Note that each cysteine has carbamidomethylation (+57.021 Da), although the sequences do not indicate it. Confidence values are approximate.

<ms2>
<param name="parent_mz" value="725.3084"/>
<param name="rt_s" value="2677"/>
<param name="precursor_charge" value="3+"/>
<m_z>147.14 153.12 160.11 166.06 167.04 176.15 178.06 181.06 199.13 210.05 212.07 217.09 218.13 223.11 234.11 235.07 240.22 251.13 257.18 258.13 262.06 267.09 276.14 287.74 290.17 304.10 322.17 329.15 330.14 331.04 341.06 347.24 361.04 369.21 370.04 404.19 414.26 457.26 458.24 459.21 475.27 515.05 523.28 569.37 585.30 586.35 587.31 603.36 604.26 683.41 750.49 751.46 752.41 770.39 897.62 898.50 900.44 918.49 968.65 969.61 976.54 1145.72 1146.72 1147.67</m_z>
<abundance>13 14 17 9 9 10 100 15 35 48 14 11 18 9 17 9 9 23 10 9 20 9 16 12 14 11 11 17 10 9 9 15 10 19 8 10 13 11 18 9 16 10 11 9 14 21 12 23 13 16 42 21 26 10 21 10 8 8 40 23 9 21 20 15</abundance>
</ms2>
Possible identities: {"IHGNTCSM(ox)CEAFFQQEAK": 0.99}
Monoisotopic mass: 2172.9027 Da | Mass error: +0.3 ppm | Explained intensity: 36% | Bond coverage: 12 of 17 | Residues the ladder does not order: I1-H2, G3-T5, M8-E10
Interpreted peaks:
147.14,y1
218.13,y2
251.13,b2
290.17,b3-H2O
347.24,y3
404.19,b4-H2O
475.27,y4
523.28,b5
586.35,y5-NH3
603.36,y5
683.41,b6
750.49,y6
751.46,y6 13C
752.41,b7-H2O
770.39,b7
897.62,y7
898.50,y7 13C
900.44,b8-NH3
968.65,y8
969.61,y8 13C

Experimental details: The protease used was trypsin. Peptides were fragmented with HCD. Fragment tolerance: 0.5 m/z.